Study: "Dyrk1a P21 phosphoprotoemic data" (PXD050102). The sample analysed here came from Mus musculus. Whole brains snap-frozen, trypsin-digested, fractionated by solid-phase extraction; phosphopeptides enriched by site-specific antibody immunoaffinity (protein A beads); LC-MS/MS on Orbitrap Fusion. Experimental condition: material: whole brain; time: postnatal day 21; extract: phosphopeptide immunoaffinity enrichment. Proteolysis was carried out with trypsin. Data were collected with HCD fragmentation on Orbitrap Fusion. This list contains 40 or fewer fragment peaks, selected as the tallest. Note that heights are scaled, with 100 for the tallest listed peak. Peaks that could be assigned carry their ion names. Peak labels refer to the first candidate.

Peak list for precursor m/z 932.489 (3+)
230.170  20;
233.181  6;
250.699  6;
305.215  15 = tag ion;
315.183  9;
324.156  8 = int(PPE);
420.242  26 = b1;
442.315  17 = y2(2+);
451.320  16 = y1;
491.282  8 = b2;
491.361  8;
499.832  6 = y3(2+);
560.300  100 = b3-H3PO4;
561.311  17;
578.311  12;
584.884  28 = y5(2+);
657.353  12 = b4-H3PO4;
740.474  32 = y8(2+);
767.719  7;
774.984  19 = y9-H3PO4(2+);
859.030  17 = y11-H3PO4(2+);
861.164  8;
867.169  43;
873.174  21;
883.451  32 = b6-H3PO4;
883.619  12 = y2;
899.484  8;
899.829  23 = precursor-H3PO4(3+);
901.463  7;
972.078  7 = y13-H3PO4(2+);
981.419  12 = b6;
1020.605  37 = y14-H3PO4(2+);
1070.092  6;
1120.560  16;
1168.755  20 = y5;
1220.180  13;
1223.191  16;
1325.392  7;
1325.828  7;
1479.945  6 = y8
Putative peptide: [TMTpro]-DAS[Phospho]PPEPAS[Phospho]PTIGLDK[TMTpro]K[TMTpro]
Posterior probability: 99%
Molecular formula: C99[13C]21H200N22[15N]6O42P2; Intensity explained: 66%; Backbone bonds with an ion: 8 of 16; Neutral mass: 2794.445 Da; Order taken from the database: S3-E6, P7-S9, P10-I12, G13-L14